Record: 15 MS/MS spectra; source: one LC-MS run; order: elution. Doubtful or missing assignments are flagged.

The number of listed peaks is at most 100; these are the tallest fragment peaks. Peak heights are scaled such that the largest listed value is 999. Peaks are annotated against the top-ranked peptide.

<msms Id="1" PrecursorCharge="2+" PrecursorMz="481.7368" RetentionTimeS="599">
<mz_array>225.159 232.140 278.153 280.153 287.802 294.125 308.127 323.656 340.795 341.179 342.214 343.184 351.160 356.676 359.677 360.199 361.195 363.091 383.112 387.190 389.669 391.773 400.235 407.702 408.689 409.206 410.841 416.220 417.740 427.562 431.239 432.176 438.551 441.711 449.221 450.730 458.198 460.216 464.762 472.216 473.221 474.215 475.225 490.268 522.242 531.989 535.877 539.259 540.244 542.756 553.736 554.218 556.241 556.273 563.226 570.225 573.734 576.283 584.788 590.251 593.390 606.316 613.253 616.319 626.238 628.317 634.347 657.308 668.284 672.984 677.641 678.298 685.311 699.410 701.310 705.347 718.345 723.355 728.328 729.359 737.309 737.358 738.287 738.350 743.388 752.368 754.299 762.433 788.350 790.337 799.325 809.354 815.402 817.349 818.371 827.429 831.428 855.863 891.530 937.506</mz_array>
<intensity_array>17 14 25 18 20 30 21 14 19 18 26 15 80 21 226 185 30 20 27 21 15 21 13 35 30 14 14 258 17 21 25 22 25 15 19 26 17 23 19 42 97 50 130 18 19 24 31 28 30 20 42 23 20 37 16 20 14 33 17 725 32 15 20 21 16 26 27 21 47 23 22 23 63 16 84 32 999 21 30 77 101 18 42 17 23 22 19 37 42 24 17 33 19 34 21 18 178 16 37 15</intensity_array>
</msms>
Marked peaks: 232.140 -> y2, 351.160 -> y6-NH3²⁺, 359.677 -> y6²⁺, 360.199 -> y3, 407.702 -> y7-NH3²⁺, 416.220 -> y7²⁺, 458.198 -> y4-NH3, 473.221 -> precursor-NH3²⁺, 475.225 -> y4, 590.251 -> y5, 718.345 -> y6, 831.428 -> y7
Peptide candidates:
* MLKDDQGR 0.99
Bonds covered: 6 of 7

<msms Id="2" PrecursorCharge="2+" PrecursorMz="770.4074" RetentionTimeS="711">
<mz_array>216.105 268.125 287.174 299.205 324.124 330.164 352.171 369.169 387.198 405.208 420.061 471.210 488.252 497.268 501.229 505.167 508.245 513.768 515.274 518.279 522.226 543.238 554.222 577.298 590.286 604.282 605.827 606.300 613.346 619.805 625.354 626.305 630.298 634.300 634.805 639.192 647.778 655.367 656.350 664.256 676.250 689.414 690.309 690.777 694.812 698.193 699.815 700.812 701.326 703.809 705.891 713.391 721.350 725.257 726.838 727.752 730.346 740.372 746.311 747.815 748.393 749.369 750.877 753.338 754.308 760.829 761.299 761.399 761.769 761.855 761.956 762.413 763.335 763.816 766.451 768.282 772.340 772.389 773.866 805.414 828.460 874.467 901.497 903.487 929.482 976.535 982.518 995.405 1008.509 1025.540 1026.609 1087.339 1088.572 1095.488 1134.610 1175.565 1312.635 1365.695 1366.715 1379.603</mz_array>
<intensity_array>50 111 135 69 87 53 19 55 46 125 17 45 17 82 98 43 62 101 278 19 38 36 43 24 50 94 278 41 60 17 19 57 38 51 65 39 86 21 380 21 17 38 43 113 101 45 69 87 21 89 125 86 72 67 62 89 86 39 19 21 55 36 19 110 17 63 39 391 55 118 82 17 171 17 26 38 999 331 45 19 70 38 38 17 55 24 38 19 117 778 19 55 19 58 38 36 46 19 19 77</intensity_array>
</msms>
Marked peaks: 330.164 -> b3, 387.198 -> y3-H2O, 405.208 -> y3, 497.268 -> b5-H2O, 515.274 -> b5, 605.827 -> y11²⁺, 656.350 -> y12²⁺, 705.891 -> y13²⁺, 713.391 -> b7, 761.399 -> precursor-H2O²⁺, 1008.509 -> y9-NH3, 1025.540 -> y9, 1365.695 -> b13
Peptide candidates:
* EVTGKPTTAHITER 0.99
Bonds covered: 7 of 13

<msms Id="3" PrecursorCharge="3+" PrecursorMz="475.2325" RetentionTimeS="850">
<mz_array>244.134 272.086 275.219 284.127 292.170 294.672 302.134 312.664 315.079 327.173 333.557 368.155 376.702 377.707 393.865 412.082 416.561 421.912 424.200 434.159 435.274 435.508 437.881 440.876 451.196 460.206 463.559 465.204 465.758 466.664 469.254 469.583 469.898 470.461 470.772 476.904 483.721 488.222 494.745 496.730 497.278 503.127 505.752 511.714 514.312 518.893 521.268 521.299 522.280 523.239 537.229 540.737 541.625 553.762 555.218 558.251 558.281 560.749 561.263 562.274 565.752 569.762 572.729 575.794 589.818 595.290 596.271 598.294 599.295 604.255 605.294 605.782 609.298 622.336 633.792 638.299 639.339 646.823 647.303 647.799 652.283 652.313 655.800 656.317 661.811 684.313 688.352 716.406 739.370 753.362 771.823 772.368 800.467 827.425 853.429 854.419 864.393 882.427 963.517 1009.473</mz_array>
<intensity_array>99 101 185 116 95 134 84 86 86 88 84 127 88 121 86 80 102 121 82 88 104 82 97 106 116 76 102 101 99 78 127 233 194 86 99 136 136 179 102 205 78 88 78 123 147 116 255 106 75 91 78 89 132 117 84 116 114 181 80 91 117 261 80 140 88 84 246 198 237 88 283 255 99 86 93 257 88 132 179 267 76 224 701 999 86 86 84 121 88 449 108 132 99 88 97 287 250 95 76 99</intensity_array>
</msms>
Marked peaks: 302.134 -> int TAE, 496.730 -> y8-NH3²⁺, 521.268 -> y4, 560.749 -> y9-H2O²⁺, 561.263 -> y9-NH3²⁺, 569.762 -> y9²⁺, 596.271 -> y10-H2O²⁺, 605.294 -> y10²⁺, 647.303 -> y11-NH3²⁺, 647.799 -> y11-NH3²⁺ isotope, 652.313 -> y5, 655.800 -> y11²⁺, 753.362 -> y6, 772.368 -> b7, 864.393 -> y7-NH3, 1009.473 -> y8
Peptide candidates:
* LTAEQQTMMDKK 0.99
Bonds covered: 7 of 11

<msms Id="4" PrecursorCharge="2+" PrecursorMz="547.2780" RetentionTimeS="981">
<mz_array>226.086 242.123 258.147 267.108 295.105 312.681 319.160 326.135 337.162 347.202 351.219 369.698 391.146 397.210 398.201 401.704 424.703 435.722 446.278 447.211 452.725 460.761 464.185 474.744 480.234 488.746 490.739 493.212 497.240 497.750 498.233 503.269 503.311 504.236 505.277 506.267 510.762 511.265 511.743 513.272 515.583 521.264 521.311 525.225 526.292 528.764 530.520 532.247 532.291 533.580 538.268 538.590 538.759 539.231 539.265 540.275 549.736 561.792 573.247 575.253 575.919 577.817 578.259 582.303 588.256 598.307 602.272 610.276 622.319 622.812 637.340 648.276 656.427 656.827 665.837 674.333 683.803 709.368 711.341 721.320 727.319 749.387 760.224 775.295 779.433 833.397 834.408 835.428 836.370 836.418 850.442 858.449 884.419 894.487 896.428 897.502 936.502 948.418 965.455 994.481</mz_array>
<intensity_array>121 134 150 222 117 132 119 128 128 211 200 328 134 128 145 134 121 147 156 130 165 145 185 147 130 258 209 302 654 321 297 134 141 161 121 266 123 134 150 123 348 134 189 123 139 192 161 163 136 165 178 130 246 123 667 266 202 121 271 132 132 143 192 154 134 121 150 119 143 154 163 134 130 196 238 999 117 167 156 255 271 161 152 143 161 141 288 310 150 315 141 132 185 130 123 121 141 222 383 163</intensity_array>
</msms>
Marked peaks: 258.147 -> b2, 521.311 -> y4, 538.268 -> precursor-H2O²⁺, 538.759 -> precursor-NH3²⁺, 573.247 -> b5, 833.397 -> b7, 836.418 -> y7, 948.418 -> y8-NH3, 965.455 -> y8
Peptide candidates:
* KEAEDFLNK 0.90
Bonds covered: 4 of 8

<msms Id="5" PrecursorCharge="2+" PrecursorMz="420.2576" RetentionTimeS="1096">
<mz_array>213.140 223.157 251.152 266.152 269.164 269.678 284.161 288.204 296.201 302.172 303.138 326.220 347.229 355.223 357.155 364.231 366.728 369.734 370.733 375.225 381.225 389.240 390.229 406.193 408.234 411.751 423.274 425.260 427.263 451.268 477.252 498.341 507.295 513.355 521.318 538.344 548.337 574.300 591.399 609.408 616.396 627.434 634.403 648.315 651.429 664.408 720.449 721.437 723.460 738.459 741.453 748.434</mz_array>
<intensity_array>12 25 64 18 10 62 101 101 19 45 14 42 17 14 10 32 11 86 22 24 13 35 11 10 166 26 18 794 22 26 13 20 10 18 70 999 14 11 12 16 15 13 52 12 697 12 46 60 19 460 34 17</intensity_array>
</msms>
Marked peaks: 251.152 -> int IH, 269.678 -> y4²⁺, 284.161 -> b3-H2O, 288.204 -> y2, 302.172 -> b3, 326.220 -> y5²⁺, 364.231 -> int LIH, 369.734 -> y6²⁺, 408.234 -> y3-NH3, 411.751 -> precursor-NH3²⁺, 425.260 -> y3, 451.268 -> int SLIH, 521.318 -> y4-NH3, 538.344 -> y4, 634.403 -> y5-NH3, 651.429 -> y5, 720.449 -> y6-H2O, 721.437 -> y6-NH3, 738.459 -> y6
Peptide candidates:
* TSLIHIR 0.99
Bonds covered: 5 of 6

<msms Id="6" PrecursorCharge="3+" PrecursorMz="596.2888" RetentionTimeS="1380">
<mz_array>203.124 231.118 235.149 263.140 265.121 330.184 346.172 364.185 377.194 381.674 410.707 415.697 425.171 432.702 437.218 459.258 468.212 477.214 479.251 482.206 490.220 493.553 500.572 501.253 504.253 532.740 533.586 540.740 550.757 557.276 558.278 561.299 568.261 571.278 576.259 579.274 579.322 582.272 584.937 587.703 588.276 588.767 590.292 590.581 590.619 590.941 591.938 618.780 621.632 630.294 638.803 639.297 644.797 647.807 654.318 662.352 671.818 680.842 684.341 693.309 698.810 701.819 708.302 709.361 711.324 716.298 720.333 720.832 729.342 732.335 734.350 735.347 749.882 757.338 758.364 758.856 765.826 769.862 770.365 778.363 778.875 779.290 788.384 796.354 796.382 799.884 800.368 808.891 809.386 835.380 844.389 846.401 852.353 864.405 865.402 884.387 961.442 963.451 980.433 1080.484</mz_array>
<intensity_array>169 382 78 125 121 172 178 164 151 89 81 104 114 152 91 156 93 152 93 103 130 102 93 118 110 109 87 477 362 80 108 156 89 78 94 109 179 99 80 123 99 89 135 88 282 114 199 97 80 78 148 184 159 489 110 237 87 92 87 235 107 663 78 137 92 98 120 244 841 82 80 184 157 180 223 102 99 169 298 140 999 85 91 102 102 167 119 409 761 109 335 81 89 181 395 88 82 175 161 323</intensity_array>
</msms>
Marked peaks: 203.124 -> a2, 231.118 -> b2, 330.184 -> b3, 364.185 -> int VYT, 432.702 -> y8²⁺, 479.251 -> int YTLT, 490.220 -> y9²⁺, 540.740 -> y10²⁺, 561.299 -> y5, 588.276 -> y11-H2O²⁺, 588.767 -> y11-NH3²⁺, 590.292 -> precursor-H2O³⁺, 590.619 -> precursor-NH3³⁺, 638.803 -> y12-H2O²⁺, 639.297 -> y12-NH3²⁺, 647.807 -> y12²⁺, 662.352 -> y6, 720.333 -> y13-H2O²⁺, 720.832 -> y13-NH3²⁺, 729.342 -> y13²⁺, 769.862 -> y14-H2O²⁺, 770.365 -> y14-NH3²⁺, 778.875 -> y14²⁺, 835.380 -> y15-H2O²⁺, 844.389 -> y15²⁺, 846.401 -> y8-H2O, 864.405 -> y8, 1080.484 -> y10
Peptide candidates:
* VMVYTLTDSDTNKDGK 0.99
Bonds covered: 9 of 15

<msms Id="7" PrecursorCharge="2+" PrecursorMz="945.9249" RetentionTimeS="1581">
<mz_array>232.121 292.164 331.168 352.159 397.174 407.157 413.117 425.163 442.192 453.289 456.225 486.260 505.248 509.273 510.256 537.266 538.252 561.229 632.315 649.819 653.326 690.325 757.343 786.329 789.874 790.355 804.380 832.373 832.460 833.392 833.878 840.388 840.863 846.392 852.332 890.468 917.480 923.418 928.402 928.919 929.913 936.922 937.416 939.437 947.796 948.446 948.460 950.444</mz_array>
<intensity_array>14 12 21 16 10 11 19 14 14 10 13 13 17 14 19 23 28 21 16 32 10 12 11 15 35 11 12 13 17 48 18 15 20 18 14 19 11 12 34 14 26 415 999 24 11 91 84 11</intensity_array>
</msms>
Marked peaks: 292.164 -> int YK, 425.163 -> b4-NH3, 442.192 -> b4, 537.266 -> b5-H2O, 538.252 -> b5-NH3, 757.343 -> b7, 890.468 -> y6, 936.922 -> precursor-H2O²⁺, 937.416 -> precursor-NH3²⁺
Peptide candidates:
* QPSELSDEDYKNFYR 0.60

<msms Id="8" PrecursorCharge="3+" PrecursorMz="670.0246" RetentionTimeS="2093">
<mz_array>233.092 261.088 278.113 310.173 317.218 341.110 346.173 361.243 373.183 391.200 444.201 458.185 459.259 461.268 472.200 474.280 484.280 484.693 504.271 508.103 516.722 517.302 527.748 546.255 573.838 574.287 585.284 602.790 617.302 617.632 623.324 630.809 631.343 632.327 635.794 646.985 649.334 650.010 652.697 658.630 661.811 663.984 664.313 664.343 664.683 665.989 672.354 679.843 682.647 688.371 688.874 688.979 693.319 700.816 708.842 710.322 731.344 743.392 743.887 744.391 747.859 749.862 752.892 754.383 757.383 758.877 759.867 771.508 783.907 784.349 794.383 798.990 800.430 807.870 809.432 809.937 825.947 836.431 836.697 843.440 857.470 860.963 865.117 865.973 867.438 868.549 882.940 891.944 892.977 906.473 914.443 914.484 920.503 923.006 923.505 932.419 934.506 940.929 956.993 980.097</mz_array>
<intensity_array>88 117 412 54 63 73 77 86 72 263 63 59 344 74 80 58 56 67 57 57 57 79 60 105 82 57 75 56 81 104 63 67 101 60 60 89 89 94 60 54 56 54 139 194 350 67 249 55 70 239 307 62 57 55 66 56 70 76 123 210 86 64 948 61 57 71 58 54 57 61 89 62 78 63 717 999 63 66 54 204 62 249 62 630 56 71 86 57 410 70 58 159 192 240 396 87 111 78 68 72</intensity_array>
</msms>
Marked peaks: 261.088 -> b2-NH3, 278.113 -> b2, 361.243 -> y3, 373.183 -> b3-H2O, 391.200 -> b3, 472.200 -> int LEND, 517.302 -> y9²⁺, 573.838 -> y10²⁺, 631.343 -> y11²⁺, 664.343 -> precursor-NH3³⁺, 664.683 -> precursor-NH3³⁺ isotope, 688.371 -> y12²⁺, 688.874 -> y12²⁺ isotope, 743.887 -> y13-H2O²⁺, 744.391 -> y13-NH3²⁺, 752.892 -> y13²⁺, 800.430 -> y14-H2O²⁺, 809.432 -> y14²⁺, 809.937 -> y14²⁺ isotope, 857.470 -> y15-NH3²⁺, 865.973 -> y15²⁺, 914.484 -> y16-NH3²⁺, 920.503 -> y8, 923.006 -> y16²⁺, 923.505 -> y16²⁺ isotope
Peptide candidates:
* YNLLENDLISNKTETLK 0.99
Bonds covered: 10 of 16

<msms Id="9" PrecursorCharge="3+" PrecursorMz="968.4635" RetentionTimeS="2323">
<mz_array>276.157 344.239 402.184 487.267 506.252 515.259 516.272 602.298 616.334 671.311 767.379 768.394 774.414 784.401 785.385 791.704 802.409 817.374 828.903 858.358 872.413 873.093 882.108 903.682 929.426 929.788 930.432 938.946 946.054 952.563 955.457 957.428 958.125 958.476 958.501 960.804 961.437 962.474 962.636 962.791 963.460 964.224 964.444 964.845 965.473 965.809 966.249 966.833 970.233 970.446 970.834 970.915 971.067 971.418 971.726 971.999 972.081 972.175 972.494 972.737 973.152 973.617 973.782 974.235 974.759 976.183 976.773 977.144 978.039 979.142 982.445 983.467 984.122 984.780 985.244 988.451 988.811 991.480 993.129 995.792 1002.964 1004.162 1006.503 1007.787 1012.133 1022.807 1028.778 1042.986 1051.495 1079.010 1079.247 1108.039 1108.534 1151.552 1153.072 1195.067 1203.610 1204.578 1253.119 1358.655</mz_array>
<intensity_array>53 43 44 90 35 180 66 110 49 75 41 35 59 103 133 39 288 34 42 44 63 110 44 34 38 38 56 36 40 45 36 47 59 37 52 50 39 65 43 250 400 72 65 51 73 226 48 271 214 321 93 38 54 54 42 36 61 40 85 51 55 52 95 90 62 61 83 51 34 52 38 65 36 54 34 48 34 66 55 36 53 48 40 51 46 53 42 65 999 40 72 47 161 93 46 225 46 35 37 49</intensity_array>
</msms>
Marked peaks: 276.157 -> y2, 402.184 -> b3, 487.267 -> a4, 515.259 -> b4, 602.298 -> b5, 671.311 -> b6-H2O, 774.414 -> a7, 784.401 -> b7-H2O, 785.385 -> b7-NH3, 802.409 -> b7, 828.903 -> y15²⁺, 872.413 -> y16²⁺, 929.426 -> y17²⁺, 962.474 -> precursor-H2O³⁺, 962.791 -> precursor-NH3³⁺, 1002.964 -> y18²⁺, 1042.986 -> y19-NH3²⁺, 1051.495 -> y19²⁺, 1108.039 -> y20²⁺, 1151.552 -> y21²⁺, 1195.067 -> y22²⁺
Peptide candidates:
* WTNISSLPFNSPNYSVEHPALSADEK 0.90
Bonds covered: 10 of 25

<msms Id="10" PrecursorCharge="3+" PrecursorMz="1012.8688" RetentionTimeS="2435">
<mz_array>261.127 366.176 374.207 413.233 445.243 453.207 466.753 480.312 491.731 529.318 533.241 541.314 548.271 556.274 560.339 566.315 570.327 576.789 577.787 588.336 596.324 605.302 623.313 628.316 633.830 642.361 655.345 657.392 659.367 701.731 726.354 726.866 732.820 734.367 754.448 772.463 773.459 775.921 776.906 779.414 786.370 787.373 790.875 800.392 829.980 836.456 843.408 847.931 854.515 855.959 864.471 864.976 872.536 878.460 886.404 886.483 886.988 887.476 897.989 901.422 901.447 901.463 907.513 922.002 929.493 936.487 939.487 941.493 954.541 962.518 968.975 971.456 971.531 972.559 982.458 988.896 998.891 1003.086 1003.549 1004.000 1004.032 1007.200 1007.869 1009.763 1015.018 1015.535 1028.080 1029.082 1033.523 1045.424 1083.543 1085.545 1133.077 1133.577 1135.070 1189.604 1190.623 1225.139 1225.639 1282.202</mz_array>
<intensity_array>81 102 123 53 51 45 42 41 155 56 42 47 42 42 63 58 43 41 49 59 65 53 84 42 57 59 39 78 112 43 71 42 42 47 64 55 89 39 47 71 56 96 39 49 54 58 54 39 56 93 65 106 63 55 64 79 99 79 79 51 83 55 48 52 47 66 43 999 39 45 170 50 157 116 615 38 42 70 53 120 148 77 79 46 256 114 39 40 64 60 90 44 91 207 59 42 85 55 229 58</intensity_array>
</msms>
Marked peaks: 374.207 -> int LPY, 445.243 -> int PYIA, 491.731 -> y8²⁺, 541.314 -> y4, 548.271 -> y9²⁺, 560.339 -> a5, 570.327 -> b5-H2O, 576.789 -> y10²⁺, 588.336 -> b5, 655.345 -> y5, 657.392 -> int PYIALV, 659.367 -> b6, 726.354 -> y13²⁺, 754.448 -> b7-H2O, 772.463 -> b7, 886.483 -> b17²⁺, 886.988 -> b17²⁺ isotope, 941.493 -> y26³⁺, 962.518 -> b19-H2O²⁺, 968.975 -> y18²⁺, 971.531 -> b19²⁺, 972.559 -> b9, 982.458 -> y8, 1007.200 -> precursor-NH3³⁺, 1028.080 -> b20²⁺, 1083.543 -> y20²⁺, 1133.077 -> y21²⁺, 1133.577 -> y21²⁺ isotope, 1189.604 -> y22²⁺, 1225.139 -> y23²⁺
Peptide candidates:
* TLPYIALVTKPGVTMADLGIPDDNEHKK 0.90
Bonds covered: 14 of 27
Probable co-eluting peptide: DLHSGLYGGAVANPINILAK [z=2] - 366.176 -> b3, 453.207 -> b4, 623.313 -> b6, 786.370 -> b7, 971.456 -> b10

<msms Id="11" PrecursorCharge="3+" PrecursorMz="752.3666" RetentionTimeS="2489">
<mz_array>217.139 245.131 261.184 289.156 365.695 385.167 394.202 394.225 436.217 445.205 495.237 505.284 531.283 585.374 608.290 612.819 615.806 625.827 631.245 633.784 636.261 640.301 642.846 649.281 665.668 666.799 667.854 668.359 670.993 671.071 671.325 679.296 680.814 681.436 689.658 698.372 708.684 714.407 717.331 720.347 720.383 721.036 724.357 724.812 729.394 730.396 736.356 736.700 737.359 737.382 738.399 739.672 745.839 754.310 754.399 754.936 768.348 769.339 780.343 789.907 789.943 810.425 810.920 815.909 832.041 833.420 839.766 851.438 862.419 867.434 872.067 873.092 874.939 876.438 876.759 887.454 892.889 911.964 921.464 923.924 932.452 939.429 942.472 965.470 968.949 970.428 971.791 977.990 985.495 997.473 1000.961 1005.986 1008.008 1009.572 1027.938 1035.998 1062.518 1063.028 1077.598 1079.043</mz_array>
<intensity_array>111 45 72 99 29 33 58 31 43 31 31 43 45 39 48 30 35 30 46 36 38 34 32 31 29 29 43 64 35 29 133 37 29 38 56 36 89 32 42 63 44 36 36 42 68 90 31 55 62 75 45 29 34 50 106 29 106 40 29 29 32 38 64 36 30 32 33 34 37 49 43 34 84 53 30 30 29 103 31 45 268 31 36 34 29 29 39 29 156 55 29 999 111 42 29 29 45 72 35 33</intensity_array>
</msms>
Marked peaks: 217.139 -> a2, 245.131 -> b2, 495.237 -> y8-NH3²⁺, 636.261 -> b5, 667.854 -> y11²⁺, 668.359 -> y11²⁺ isotope, 670.993 -> y17³⁺, 708.684 -> y18³⁺, 810.425 -> y14²⁺, 810.920 -> y14²⁺ isotope, 874.939 -> y15²⁺, 923.924 -> y16-NH3²⁺, 932.452 -> y16²⁺, 997.473 -> y17-NH3²⁺, 1005.986 -> y17²⁺, 1062.518 -> y18²⁺, 1063.028 -> y18²⁺ isotope
Peptide candidates:
* MIFDEDGISLKDWQSTLEK 0.90
Bonds covered: 6 of 18

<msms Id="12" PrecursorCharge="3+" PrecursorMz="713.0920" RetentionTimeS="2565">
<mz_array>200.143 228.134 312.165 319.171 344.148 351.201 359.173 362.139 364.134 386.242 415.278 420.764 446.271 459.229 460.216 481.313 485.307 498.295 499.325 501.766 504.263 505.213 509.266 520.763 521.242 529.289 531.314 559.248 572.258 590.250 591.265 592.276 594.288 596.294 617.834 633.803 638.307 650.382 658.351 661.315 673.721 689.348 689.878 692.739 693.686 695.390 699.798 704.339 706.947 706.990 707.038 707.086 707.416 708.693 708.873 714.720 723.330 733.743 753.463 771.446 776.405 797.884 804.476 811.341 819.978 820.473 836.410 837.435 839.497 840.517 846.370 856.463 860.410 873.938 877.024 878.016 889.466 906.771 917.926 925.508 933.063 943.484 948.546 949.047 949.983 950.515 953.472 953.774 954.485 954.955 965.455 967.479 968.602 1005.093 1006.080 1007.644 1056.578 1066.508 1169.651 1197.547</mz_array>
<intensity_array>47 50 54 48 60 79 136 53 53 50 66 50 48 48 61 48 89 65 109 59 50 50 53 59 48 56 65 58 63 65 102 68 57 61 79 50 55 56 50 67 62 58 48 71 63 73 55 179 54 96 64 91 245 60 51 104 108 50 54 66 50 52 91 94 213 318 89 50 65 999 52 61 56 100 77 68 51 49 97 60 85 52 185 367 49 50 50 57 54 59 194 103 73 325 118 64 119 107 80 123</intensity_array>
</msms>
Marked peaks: 386.242 -> b4, 420.764 -> y8²⁺, 481.313 -> b5-H2O, 499.325 -> b5, 531.314 -> y5, 707.086 -> precursor-H2O³⁺, 707.416 -> precursor-NH3³⁺, 771.446 -> y14²⁺, 819.978 -> y15²⁺, 820.473 -> y15²⁺ isotope, 839.497 -> b16²⁺, 840.517 -> y8, 943.484 -> b9, 948.546 -> y18²⁺, 949.047 -> y18²⁺ isotope, 968.602 -> y9, 1005.093 -> y19²⁺, 1056.578 -> b10, 1169.651 -> b11
Peptide candidates:
* KLGSLPMSEILKPVIALAEK 0.99
Bonds covered: 11 of 19
Probable co-eluting peptide: NIMTELENEFGK [z=2] - 228.134 -> b2, 351.201 -> y3, 359.173 -> b3, 594.288 -> y5, 723.330 -> y6, 836.410 -> y7, 965.455 -> y8, 1066.508 -> y9, 1197.547 -> y10

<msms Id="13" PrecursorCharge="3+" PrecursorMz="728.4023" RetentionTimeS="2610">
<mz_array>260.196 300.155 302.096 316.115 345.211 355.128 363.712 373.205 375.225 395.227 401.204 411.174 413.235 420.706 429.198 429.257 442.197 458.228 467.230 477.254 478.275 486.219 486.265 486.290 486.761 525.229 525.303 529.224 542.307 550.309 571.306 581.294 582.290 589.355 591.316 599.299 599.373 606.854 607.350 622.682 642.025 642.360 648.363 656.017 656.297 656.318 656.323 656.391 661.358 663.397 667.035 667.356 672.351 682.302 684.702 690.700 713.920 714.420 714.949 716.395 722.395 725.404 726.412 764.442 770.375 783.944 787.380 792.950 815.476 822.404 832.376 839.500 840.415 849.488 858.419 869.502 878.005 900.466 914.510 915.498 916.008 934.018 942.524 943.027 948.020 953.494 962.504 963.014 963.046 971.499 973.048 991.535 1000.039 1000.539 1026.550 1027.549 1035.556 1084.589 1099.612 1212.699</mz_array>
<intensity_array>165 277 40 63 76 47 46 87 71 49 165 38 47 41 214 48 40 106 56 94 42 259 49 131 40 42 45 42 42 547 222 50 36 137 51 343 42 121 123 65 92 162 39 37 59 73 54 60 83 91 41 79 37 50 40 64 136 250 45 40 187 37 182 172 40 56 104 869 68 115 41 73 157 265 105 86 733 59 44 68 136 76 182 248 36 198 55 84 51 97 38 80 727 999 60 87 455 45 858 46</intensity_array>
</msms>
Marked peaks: 260.196 -> y2, 300.155 -> b3, 302.096 -> int DEG, 316.115 -> int ADE, 363.712 -> y6²⁺, 373.205 -> int LGTT, 375.225 -> y3, 401.204 -> a4, 429.198 -> b4, 486.219 -> b5, 550.309 -> y9²⁺, 571.306 -> a6, 581.294 -> b6-H2O, 589.355 -> y5, 599.299 -> b6, 606.854 -> y10²⁺, 607.350 -> y10²⁺ isotope, 656.323 -> b7, 663.397 -> y11²⁺, 713.920 -> y12²⁺, 722.395 -> precursor-H2O³⁺, 726.412 -> y6, 764.442 -> y13²⁺, 783.944 -> y14-H2O²⁺, 792.950 -> y14²⁺, 839.500 -> y7, 840.415 -> b9-H2O, 849.488 -> y15²⁺, 858.419 -> b9, 878.005 -> y16²⁺, 934.018 -> y17-NH3²⁺, 942.524 -> y17²⁺, 943.027 -> y17²⁺ isotope, 953.494 -> b10-H2O, 962.504 -> b18²⁺, 963.014 -> b18²⁺ isotope, 971.499 -> b10, 991.535 -> y18-NH3²⁺, 1000.039 -> y18²⁺, 1000.539 -> y18²⁺ isotope, 1026.550 -> y19-H2O²⁺, 1035.556 -> y19²⁺, 1084.589 -> b11, 1099.612 -> y9, 1212.699 -> y10
Peptide candidates:
* LADEGLGTTLLPYLHTLDLK 0.99
Bonds covered: 16 of 19

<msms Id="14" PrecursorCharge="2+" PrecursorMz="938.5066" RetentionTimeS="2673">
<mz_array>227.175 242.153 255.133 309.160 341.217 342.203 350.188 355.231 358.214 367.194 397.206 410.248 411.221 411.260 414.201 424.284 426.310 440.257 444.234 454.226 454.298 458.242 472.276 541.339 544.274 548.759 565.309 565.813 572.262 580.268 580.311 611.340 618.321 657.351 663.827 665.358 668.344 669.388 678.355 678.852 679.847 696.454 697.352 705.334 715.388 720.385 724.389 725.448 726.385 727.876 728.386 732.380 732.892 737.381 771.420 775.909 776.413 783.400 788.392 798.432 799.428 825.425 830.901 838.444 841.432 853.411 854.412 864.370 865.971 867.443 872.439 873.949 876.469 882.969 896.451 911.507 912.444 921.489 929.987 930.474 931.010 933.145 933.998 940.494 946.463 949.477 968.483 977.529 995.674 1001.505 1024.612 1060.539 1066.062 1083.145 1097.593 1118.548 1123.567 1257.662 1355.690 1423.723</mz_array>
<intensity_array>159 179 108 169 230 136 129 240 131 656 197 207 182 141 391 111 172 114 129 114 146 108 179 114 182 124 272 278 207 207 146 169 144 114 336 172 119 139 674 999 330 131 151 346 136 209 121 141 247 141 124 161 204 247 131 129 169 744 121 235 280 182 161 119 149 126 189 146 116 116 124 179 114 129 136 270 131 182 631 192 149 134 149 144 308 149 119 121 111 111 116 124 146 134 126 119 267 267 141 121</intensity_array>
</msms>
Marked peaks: 227.175 -> b2, 355.231 -> b4, 454.298 -> b5, 541.339 -> b6, 668.344 -> y11²⁺, 669.388 -> b7, 737.381 -> y6, 788.392 -> y14-NH3²⁺, 798.432 -> b8, 825.425 -> y15²⁺, 911.507 -> b9, 929.987 -> precursor-NH3²⁺, 1024.612 -> b10
Peptide candidates:
* LIGAVSQEILDSINEFK 0.90
Bonds covered: 9 of 16

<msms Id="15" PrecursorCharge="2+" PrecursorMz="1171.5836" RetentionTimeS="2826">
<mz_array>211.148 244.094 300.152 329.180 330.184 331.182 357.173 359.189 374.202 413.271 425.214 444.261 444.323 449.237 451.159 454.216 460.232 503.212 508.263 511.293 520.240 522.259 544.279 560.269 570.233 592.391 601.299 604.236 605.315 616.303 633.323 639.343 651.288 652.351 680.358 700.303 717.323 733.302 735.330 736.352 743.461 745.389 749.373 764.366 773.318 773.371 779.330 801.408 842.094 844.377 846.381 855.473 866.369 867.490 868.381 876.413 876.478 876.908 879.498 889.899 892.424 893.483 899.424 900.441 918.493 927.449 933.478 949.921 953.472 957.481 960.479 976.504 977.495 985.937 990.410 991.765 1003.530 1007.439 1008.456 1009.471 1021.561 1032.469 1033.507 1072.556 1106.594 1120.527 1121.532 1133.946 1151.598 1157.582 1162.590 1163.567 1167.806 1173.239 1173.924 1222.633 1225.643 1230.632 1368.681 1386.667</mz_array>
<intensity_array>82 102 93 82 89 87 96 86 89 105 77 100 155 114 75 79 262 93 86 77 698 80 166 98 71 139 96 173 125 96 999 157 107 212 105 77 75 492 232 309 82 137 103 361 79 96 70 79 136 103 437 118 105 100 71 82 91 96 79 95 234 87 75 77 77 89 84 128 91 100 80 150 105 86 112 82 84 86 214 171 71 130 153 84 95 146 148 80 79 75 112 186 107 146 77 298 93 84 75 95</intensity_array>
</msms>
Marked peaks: 357.173 -> int IDQ, 444.323 -> y4, 503.212 -> b4-NH3, 520.240 -> b4, 616.303 -> b5-NH3, 633.323 -> b5, 764.366 -> b6, 867.490 -> y7, 892.424 -> b7, 990.410 -> b8-NH3, 1007.439 -> b8, 1033.507 -> y17²⁺, 1120.527 -> b9, 1121.532 -> b9 isotope, 1162.590 -> precursor-H2O²⁺, 1222.633 -> y10
Peptide candidates:
* YIDQIMQDLPEEFEFAILK 0.99
Bonds covered: 9 of 18

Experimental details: The sample was sourced from Flavobacterium sp. F52. Sample details: strain: DSM2064 (UW101); material: whole cells; medium: minimal A medium with xyloglucan. Enzymatic digestion was performed using trypsin. Tandem mass spectra were obtained on Orbitrap Fusion.